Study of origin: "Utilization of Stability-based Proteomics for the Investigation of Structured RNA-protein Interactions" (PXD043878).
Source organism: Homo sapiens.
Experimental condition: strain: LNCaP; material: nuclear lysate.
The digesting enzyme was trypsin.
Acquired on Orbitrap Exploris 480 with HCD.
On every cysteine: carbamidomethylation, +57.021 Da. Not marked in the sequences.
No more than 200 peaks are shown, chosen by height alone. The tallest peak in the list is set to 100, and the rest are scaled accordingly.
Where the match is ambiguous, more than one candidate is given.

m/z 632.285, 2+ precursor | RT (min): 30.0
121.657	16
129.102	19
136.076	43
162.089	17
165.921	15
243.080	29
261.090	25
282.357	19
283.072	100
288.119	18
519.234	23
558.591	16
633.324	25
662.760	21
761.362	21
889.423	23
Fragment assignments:
- y4, 519.234
- y6 +EI, 761.362
- y7 +Q, 889.423
- b3 +ADT, 288.119
Putative IDs:
#1 ADTSQEICSPR (90%)
Modifications: only the fixed ones | Share of listed intensity explained: 20% | Organism: Homo sapiens | Order taken from the database: A1-T3, E6-I7, C8-R11